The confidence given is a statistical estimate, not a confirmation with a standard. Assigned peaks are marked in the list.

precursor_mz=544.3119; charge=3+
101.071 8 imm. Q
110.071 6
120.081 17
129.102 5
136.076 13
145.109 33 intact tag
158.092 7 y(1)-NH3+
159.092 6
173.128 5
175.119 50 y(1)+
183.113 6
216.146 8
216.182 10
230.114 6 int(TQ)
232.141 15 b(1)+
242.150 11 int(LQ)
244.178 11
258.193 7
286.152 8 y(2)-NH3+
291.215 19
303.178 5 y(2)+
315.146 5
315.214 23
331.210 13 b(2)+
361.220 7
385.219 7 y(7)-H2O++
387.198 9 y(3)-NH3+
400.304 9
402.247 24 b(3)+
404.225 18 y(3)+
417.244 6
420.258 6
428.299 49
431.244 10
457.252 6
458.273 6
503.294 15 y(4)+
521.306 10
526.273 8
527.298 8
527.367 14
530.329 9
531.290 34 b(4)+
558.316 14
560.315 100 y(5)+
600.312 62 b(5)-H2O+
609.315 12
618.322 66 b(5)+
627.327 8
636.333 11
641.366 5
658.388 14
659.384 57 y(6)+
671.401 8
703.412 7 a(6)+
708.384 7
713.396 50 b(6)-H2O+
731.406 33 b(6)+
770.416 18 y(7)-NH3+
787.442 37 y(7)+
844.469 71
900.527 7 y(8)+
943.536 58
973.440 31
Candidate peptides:
  [iTRAQ4plex]-SVAESLLQVGVTQR (confident)
Bonds covered: 13 of 13
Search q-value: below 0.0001
From protein: Prenylcysteine oxidase 1-like (Pcyox1l, Q8C7K6)
Location: 190-203
Neutral mass: 1629.914 Da
Order not fixed by the main ion series: none

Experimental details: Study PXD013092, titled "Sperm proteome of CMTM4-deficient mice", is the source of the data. This one is from Mus musculus. Sample details: material: sperm; itraq mix: Cmtm4 knockout and wild type. Enzyme: trypsin. These spectra were measured on Q Exactive.